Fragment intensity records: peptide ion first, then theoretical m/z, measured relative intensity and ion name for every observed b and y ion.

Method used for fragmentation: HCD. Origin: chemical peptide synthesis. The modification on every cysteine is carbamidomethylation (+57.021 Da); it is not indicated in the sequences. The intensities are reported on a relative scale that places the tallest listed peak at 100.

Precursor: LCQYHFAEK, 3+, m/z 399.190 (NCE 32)
147.1128 | 100 = y1
174.0999 | 1 = y3++
247.6341 | 1 = y4++
274.1220 | 24 = b2
276.1554 | 39 = y2
316.1635 | 24 = y5++
347.1925 | 61 = y3
351.6550 | 4 = b5++
397.6952 | 10 = y6++
402.1806 | 7 = b3
425.1892 | 1 = b6++
461.7245 | 1 = y7++
494.2609 | 96 = y4
541.7398 | 25 = y8++
565.2439 | 2 = b4
631.3198 | 51 = y5
794.3832 | 48 = y6
922.4418 | 4 = y7

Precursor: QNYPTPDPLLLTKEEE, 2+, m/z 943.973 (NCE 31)
148.0604 | 8 = y1
243.1088 | 100 = b2
277.1030 | 2 = y2
406.1721 | 64 = b3
534.2406 | 38 = y4
536.3002 | 29 = y9++
604.2725 | 3 = b5
635.2883 | 45 = y5
642.3401 | 14 = y11++
692.8640 | 3 = y12++
741.3903 | 13 = y13++
741.4036 | 13 = b13++
748.3723 | 34 = y6
816.3522 | 1 = b7
822.9220 | 12 = y14++
861.4564 | 20 = y7
974.5405 | 2 = y8
1026.4891 | 1 = b9
1071.5933 | 67 = y9
1139.5731 | 2 = b10
1186.6201 | 3 = y10
1283.6730 | 42 = y11
1353.7048 | 1 = b12
1384.7206 | 7 = y12
1481.7733 | 49 = y13
1481.7998 | 49 = b13
1644.8367 | 8 = y14

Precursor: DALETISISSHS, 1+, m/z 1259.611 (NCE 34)
187.0713 | 12 = b2
243.1088 | 70 = y2
300.1554 | 38 = b3
330.1408 | 38 = y3
417.1729 | 94 = y4
429.1980 | 39 = b4
530.2457 | 93 = b5
530.2569 | 93 = y5
617.2889 | 100 = y6
643.3297 | 18 = b6
730.3618 | 36 = b7
730.3730 | 36 = y7
831.4207 | 20 = y8
960.4633 | 7 = y9
1073.5474 | 5 = y10
1144.5845 | 13 = y11
1154.5688 | 17 = b11

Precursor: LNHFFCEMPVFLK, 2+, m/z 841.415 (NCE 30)
147.1128 | 48 = y1
260.1969 | 51 = y2
365.1932 | 100 = b3
407.2653 | 55 = y3
512.2537 | 33 = y8++
512.2616 | 33 = b4
603.3865 | 70 = y5
659.3221 | 20 = y10++
659.3300 | 20 = b5
727.8516 | 60 = y11++
734.4269 | 20 = y6
784.8730 | 9 = y12++
819.3607 | 8 = b6
863.4695 | 19 = y7
948.4033 | 28 = b7
1023.5002 | 38 = y8
1079.4437 | 68 = b8
1170.5686 | 93 = y9
1275.5649 | 9 = b10
1317.6370 | 59 = y10
1454.6959 | 6 = y11

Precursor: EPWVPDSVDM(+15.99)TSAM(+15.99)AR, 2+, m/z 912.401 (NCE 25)
175.1190 | 1 = y1
227.1026 | 1 = b2
246.1561 | 1 = y2
393.1915 | 1 = y3
413.1819 | 11 = b3
464.2286 | 1 = y4
512.2504 | 20 = b4
551.2606 | 2 = y5
609.3031 | 1 = b5
652.3083 | 2 = y6
656.7791 | 47 = y12++
706.3132 | 9 = y13++
724.3301 | 1 = b6
799.3437 | 6 = y7
799.3529 | 6 = y14++
811.3621 | 1 = b7
847.8793 | 3 = y15++
910.4305 | 1 = b8
914.3706 | 6 = y8
1013.4390 | 2 = y9
1025.4574 | 1 = b9
1100.4711 | 5 = y10
1215.4980 | 3 = y11
1312.5508 | 100 = y12
1411.6191 | 3 = y13
1597.6985 | 1 = y14

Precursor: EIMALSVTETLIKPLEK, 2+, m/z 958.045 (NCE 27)
147.1128 | 20 = y1
243.1339 | 48 = b2
374.1744 | 35 = b3
389.2395 | 10 = y3
445.2115 | 74 = b4
486.2922 | 100 = y4
558.2956 | 38 = b5
614.3872 | 59 = y5
645.3276 | 14 = b6
727.4713 | 27 = y6
735.9425 | 14 = y13++
771.4611 | 23 = y14++
836.9813 | 48 = y15++
840.5553 | 18 = y7
845.4437 | 16 = b8
941.6030 | 27 = y8
1070.6456 | 26 = y9
1171.6932 | 85 = y10
1270.7617 | 40 = y11
1301.7021 | 12 = b12
1357.7937 | 94 = y12
1470.8778 | 28 = y13
1541.9149 | 12 = y14

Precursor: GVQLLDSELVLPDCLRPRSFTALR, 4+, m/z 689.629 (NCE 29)
157.0972 | 18 = b2
175.1190 | 10 = y1
285.1557 | 53 = b3
398.2398 | 17 = b4
459.5908 | 3 = y11+++
474.2747 | 3 = y8++
511.3239 | 5 = b5
530.2841 | 15 = y13+++
567.9788 | 13 = y14+++
601.0016 | 13 = y15+++
638.6962 | 21 = y16+++
681.7104 | 11 = y17+++
688.8826 | 13 = y11++
694.3882 | 2 = y6
710.7211 | 50 = y18+++
713.3828 | 3 = b7
746.3961 | 2 = y12++
749.0634 | 91 = y19+++
786.7581 | 100 = y20+++
794.9225 | 21 = y13++
824.4528 | 88 = y21+++
842.4254 | 3 = b8
851.4645 | 13 = y14++
861.1317 | 6 = b23+++
867.1390 | 34 = y22+++
900.9987 | 8 = y15++
904.9824 | 3 = b16++
957.5407 | 2 = y16++
1065.5780 | 2 = y18++
1179.6335 | 2 = y20++

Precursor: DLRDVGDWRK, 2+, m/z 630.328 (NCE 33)
147.1128 | 3 = y1
229.1183 | 2 = b2
303.2139 | 1 = y2
385.2194 | 6 = b3
489.2932 | 98 = y3
500.2463 | 10 = b4
516.2727 | 2 = y8++
557.2755 | 13 = b9++
572.8147 | 82 = y9++
599.3148 | 2 = b5
604.3202 | 1 = y4
656.3362 | 27 = b6
661.3416 | 4 = y5
760.4100 | 6 = y6
771.3632 | 100 = b7
875.4370 | 5 = y7
957.4424 | 2 = b8

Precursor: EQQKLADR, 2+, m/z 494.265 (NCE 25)
175.1190 | 43 = y1
361.1830 | 46 = y3
365.7140 | 32 = y6++
474.2671 | 57 = y4
602.3621 | 47 = y5
627.3461 | 100 = b5
730.4206 | 46 = y6
813.4101 | 31 = b7

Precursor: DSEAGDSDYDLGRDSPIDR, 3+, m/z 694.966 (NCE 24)
175.1190 | 5 = y1
203.0663 | 13 = b2
332.1089 | 18 = b3
403.1460 | 11 = b4
458.2358 | 2 = y8++
514.7778 | 6 = y9++
572.2913 | 5 = y10++
587.3148 | 2 = y5
653.8229 | 8 = y11++
711.3364 | 8 = y12++
754.8524 | 22 = y13++
812.3659 | 18 = y14++
840.8766 | 100 = y15++
876.3952 | 68 = y16++
940.9165 | 13 = y17++

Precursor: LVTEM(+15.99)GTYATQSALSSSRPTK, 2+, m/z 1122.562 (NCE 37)
213.1598 | 49 = b2
248.1605 | 26 = y2
675.3784 | 25 = y6
762.4105 | 64 = y7
875.4945 | 39 = y8
946.5316 | 55 = y9
1033.5636 | 73 = y10
1161.6222 | 47 = y11
1262.6699 | 100 = y12
1333.7070 | 86 = y13
1496.7704 | 61 = y14
1654.8395 | 31 = y16

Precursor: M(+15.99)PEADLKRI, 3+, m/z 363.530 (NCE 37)
132.1019 | 1 = y1
208.6526 | 9 = y3++
245.0954 | 2 = b2
265.1947 | 21 = y4++
288.2030 | 25 = y2
322.7081 | 3 = y5++
358.2267 | 1 = y6++
374.1380 | 1 = b3
416.2980 | 100 = y3
445.1751 | 1 = b4
471.2744 | 1 = y8++
529.3820 | 15 = y4
644.4090 | 8 = y5
715.4461 | 9 = y6
844.4887 | 7 = y7

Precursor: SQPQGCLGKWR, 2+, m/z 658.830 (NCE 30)
175.1190 | 4 = y1
216.0979 | 19 = b2
361.1983 | 3 = y2
502.7584 | 3 = y8++
546.3147 | 5 = y4
551.2847 | 100 = y9++
819.4294 | 3 = y6
876.4509 | 19 = y7
1004.5095 | 6 = y8
1101.5623 | 54 = y9

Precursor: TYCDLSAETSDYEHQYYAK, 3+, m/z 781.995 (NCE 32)
147.1128 | 64 = y1
218.1499 | 64 = y2
265.1183 | 79 = b2
381.2133 | 26 = y3
425.1489 | 12 = b3
540.1759 | 17 = b4
544.2766 | 54 = y4
652.2831 | 48 = y10++
672.3351 | 45 = y5
702.8069 | 65 = y11++
767.3282 | 46 = y12++
802.8468 | 61 = y13++
809.3940 | 79 = y6
846.3629 | 100 = y14++
902.9048 | 23 = y15++
938.4366 | 22 = y7
960.4183 | 16 = y16++
1040.4336 | 22 = y17++
1101.5000 | 43 = y8
1216.5270 | 46 = y9
1303.5590 | 81 = y10
1404.6067 | 88 = y11
1533.6492 | 25 = y12
1691.7184 | 21 = y14